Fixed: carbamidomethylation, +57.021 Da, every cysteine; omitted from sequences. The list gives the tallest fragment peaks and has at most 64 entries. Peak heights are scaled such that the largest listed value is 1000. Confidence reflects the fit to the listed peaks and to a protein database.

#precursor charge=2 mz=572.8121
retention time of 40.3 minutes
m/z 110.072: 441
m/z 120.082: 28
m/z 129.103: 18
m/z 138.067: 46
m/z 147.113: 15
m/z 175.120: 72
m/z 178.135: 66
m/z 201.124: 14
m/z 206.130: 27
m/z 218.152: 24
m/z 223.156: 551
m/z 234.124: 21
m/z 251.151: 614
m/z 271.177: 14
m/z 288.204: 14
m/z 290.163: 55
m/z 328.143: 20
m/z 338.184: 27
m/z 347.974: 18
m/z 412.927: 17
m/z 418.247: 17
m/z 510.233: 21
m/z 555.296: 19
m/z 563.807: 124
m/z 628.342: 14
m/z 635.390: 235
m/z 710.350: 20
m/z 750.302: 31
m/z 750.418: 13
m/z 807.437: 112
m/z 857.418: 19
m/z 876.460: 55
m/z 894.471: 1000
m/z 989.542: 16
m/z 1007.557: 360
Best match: HLSGDSLFLR, probability 99%
Protein: Endoplasmic reticulum mannosyl-oligosaccharide 1,2-alpha-mannosidase (MAN1B1, Q9UKM7)
Neutral mass: 1143.610 Da
Residues whose order the peaks leave open: S6-L7
Peak labels:
175.120,y1
288.204,y2
635.390,y5
750.418,y6
807.437,y7
894.471,y8
1007.557,y9
251.151,b2
338.184,b3
510.233,b5
710.350,b7
857.418,b8
271.177,y2-NH3
418.247,y3-NH3
876.460,y8-H2O
989.542,y9-H2O
223.156,a2
563.807,prec-H2O++
201.124,int LS
110.072,imm. H
120.082,imm. F

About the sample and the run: Sample origin: Homo sapiens. Fragmentation was carried out by HCD.